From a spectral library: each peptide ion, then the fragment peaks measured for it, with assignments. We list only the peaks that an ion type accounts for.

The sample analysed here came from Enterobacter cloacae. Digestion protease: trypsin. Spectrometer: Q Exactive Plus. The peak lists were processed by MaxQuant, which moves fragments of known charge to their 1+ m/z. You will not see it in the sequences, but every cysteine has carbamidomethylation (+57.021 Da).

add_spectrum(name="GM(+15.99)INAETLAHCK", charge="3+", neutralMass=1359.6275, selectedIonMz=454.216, peak_list=[(102.056, 440, "E immonium"), (110.072, 720, "H immonium"), (129.103, 938, "y1-H2O"), (130.087, 371, "y1-NH3"), (141.066, 417, "b2-CH4SO"), (147.113, 550, "y1"), (205.065, 906, "b2"), (222.606, 112, "y3++"), (307.143, 660, "y2"), (315.130, 124, "int(NAE)"), (365.191, 117, "y6++"), (432.886, 149, "parent-CH4SO+++"), (439.231, 161, "b5-CH4SO"), (444.202, 734, "y3"), (465.231, 158, "y8++"), (515.241, 1000, "y4"), (568.270, 126, "b6-CH4SO"), (578.795, 107, "y10++"), (628.323, 456, "y5"), (669.320, 142, "b7-CH4SO"), (729.374, 709, "y6"), (858.413, 321, "y7"), (929.456, 251, "y8"), (1043.487, 174, "y9")])
Assignment confidence: high

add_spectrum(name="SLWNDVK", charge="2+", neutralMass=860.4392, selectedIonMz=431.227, peak_list=[(60.045, 37, "a1"), (72.082, 574, "V immonium"), (84.082, 121, "K-NH3 immonium"), (86.097, 430, "L/I immonium"), (87.056, 68, "N immonium"), (129.103, 615, "y1-H2O"), (130.087, 117, "y1-NH3"), (147.113, 271, "y1"), (159.092, 165, "W immonium"), (173.129, 1000, "a2"), (201.124, 138, "b2"), (246.182, 152, "y2"), (361.209, 61, "y3"), (387.203, 136, "b3"), (416.157, 135, "int(WND)"), (475.253, 85, "y4"), (644.306, 33, "y5-NH3"), (661.332, 470, "y5")])
Assignment confidence: high

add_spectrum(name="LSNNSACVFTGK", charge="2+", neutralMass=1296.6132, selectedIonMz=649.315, peak_list=[(120.081, 433, "F immonium"), (129.103, 834, "y1-H2O"), (130.087, 143, "y1-NH3"), (133.044, 119, "C(cam) immonium"), (147.113, 312, "y1"), (159.077, 120, "int(SA)"), (173.129, 361, "a2"), (184.072, 150, "int(SN-H2O)"), (186.124, 133, "y2-H2O"), (201.124, 399, "b2"), (202.083, 177, "int(SN)"), (204.134, 520, "y2"), (229.094, 222, "int(NN)"), (305.182, 592, "y3"), (315.164, 131, "b3"), (316.127, 113, "int(SNN)"), (434.241, 158, "y4-H2O"), (452.251, 861, "y4"), (551.318, 229, "y5"), (711.349, 706, "y6"), (782.389, 735, "y7"), (869.418, 1000, "y8"), (983.460, 413, "y9"), (1097.496, 378, "y10"), (1167.504, 244, "y11-NH3"), (1184.526, 357, "y11")])
Assignment confidence: high